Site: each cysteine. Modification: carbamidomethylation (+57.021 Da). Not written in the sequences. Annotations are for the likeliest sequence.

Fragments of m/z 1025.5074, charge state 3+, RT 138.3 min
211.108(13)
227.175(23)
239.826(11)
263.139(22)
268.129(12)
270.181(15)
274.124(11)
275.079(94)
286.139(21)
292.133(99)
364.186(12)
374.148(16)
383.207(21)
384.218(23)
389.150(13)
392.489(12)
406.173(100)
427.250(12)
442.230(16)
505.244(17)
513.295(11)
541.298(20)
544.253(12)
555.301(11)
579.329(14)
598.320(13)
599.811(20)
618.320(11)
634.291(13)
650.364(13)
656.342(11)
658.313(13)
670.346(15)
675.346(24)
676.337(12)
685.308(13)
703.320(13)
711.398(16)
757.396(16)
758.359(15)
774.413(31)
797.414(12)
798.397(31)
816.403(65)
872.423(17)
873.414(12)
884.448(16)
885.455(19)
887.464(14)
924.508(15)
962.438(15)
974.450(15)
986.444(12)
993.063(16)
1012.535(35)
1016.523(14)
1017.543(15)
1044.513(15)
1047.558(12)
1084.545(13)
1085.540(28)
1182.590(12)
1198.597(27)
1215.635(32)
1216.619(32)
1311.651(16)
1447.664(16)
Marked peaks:
292.133 → y2
406.173 → y3
505.244 → y4
618.320 → y5
675.346 → y6
774.413 → y7
1017.543 → y10
1215.635 → y12
227.175 → b2
427.250 → b4
816.403 → b8
1012.535 → b10
1198.597 → b11
389.150 → y3-NH3
658.313 → y6-NH3
757.396 → y7-NH3
670.346 → b7-H2O
798.397 → b8-H2O
268.129 → int. PTS-H2O
270.181 → int. VGL
275.079 → int. NC
286.139 → int. PTS
374.148 → int. VNC
383.207 → int. PVW
442.230 → int. PTSGV
541.298 → int. PTSGVV
Top candidate: ILAESSSQPVWLTATDCPTSGVVGLVNCL, fairly confident
Modifications: only the fixed ones
Chemical formula: C133H216N34O45S2
Theoretical neutral mass: 3073.5100 Da

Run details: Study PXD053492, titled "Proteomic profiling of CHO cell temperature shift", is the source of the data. Taxonomy: Cricetulus griseus. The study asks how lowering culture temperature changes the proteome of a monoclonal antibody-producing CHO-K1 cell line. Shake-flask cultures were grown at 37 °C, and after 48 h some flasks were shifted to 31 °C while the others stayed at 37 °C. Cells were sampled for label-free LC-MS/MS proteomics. Sample details: strain: CHO-K1 (monoclonal antibody producing); material: cells; medium: SFM-II; treatment: temperature shift to 31 °C. Enzyme: trypsin. The mass spectrometer used was Orbitrap Eclipse, with HCD as the fragmentation method.